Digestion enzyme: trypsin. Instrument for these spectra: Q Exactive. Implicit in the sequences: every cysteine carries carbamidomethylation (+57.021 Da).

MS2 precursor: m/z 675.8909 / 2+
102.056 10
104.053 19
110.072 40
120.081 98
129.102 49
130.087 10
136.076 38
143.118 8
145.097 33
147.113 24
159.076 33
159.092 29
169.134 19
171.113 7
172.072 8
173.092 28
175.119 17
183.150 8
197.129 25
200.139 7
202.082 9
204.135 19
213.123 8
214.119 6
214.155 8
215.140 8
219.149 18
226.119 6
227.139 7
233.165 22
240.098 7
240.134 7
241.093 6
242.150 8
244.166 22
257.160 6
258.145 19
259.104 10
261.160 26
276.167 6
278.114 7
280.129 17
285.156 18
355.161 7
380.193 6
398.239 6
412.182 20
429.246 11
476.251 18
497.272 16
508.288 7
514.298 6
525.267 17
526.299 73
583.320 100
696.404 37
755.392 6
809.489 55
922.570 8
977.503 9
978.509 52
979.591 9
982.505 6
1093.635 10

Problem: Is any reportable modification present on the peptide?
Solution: No.

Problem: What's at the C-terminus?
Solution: Lysine, i.e. K.

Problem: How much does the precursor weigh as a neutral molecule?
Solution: 1349.767 Da, obtained as 2 × (m/z − 1.00728).

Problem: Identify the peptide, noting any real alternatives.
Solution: TGVNGILLGPPGAGK (0.99)

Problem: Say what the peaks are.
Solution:
| m/z | ion |
|---|---|
| 129.102 | y1-H2O |
| 130.087 | y1-NH3 |
| 147.113 | y1 |
| 159.076 | b2 |
| 204.135 | y2 |
| 226.119 | int. PGA |
| 240.134 | b3-H2O |
| 257.160 | y3-H2O |
| 258.145 | b3 |
| 285.156 | int. NGI |
| 355.161 | b4-NH3 |
| 380.193 | int. PPGAG |
| 398.239 | int. NGIL |
| 412.182 | b5-NH3 |
| 429.246 | y5 |
| 525.267 | b6-NH3 |
| 526.299 | y6 |
| 583.320 | y7 |
| 696.404 | y8 |
| 809.489 | y9 |
| 922.570 | y10 |
| 979.591 | y11 |
| 1093.635 | y12 |

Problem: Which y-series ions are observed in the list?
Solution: y1, y2, y5, y6, y7, y8, y9, y10, y11 and y12.

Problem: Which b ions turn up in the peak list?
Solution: b2 and b3.

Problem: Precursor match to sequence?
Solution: The error is +0.4 ppm relative to the theoretical m/z of 675.8906.

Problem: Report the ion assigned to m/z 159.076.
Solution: The ion at m/z 159.076 is b2, corresponding to the first 2 residues (TG), charge 1+.